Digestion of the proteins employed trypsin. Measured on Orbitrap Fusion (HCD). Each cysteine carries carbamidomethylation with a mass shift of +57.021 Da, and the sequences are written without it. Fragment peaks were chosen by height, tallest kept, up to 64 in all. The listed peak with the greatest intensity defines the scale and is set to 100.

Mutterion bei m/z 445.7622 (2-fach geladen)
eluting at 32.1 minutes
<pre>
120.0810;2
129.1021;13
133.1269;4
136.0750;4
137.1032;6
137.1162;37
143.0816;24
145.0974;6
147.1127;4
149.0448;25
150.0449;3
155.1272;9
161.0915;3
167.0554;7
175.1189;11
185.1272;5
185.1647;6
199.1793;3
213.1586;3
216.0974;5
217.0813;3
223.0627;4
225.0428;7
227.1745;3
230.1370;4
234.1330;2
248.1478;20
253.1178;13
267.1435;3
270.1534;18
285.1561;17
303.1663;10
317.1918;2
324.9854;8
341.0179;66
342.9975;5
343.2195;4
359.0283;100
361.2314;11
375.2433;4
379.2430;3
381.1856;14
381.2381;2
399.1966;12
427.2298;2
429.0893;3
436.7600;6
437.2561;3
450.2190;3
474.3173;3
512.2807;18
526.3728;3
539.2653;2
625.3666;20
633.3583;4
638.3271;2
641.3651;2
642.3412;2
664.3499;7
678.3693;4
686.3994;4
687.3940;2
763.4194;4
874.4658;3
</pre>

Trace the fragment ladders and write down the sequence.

Precursor record: m/z 445.7622 | charge 2+ | neutral mass 889.510 Da.

y ions: C-terminus first, starting mass water plus a proton (19.018):
y1 155.1272: +136.1094 = K(+8.01)
y2 270.1534: +115.0262 = D
y3 399.1966: +129.0432 = E
y4 512.2807: +113.0841 = L/I
y5 625.3666: +113.0859 = L/I
Taking the last y ion from MH+ leaves 265.15 = a gap, perhaps H + K

These steps get as far as (265.15 Da)LLEDK[+8.0142], leaving the gaps open. Read L as L or I.

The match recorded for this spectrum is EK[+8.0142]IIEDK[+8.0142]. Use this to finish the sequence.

265.15 Da is EK[+8.0142], whose residues add up to 265.152.
Its calculated mass is 889.509 Da, and the precursor gives 889.510.

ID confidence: high
Interpreted peaks:
155.1272  y1
270.1534  y2
399.1966  y3
512.2807  y4
625.3666  y5
381.2381  y6 2+
379.2430  b3
137.1162  y1-H2O
381.1856  y3-H2O
248.1478  b2-H2O
361.2314  b3-H2O
474.3173  b4-H2O
436.7600  precursor-H2O 2+